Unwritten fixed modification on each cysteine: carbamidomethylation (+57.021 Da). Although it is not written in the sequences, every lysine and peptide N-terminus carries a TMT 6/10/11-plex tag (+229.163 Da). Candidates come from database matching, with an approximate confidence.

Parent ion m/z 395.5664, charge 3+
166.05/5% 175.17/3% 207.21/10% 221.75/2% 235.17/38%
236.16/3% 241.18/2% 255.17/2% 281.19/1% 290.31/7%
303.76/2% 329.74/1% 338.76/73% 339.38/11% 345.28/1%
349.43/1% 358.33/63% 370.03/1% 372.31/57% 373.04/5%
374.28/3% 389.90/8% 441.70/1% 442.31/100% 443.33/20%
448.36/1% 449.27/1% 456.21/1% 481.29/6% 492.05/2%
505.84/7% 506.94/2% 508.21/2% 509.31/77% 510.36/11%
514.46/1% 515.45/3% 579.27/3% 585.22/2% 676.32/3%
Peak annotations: 175.17 is y(1); 255.17 is b(3)++; 290.31 is y(5)++; 303.76 is b(4)++; 338.76 is y(6)++; 372.31 is b(2) or b(5)++; 389.90 is parent-H2O+++; 442.31 is y(4); 443.33 is y(4) isotope; 481.29 is a(3); 505.84 is b(8)++; 509.31 is b(3); 510.36 is b(3) isotope; 579.27 is y(5); 676.32 is y(6)
Top hit: AAHPHPAVR - 0.99
Mods: only the fixed ones
Molecular formula: C50[13C]4H86N17[15N]O12
Calculated mass: 1183.6777 Da
Explained intensity: 70%
Bonds covered: 4 of 8
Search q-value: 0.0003
Protein: Ankyrin repeat protein (PAPYR_3540, A0ABQ8ULU4)
Position in protein: 427-435
Taxon: Paratrimastix pyriformis
Neutral mass: 1183.677 Da
Order not fixed by the main ion series: A1-H3, P6-V8

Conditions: The sample was obtained from Paratrimastix pyriformis. Conditions of this sample: material: cells; tmt channels: differential centrifugation subcellular fractions (LOPIT). The digesting enzyme was trypsin. MS instrument: Orbitrap Fusion | fragmentation: CID. The fragment scans are low resolution (about ±0.5 m/z).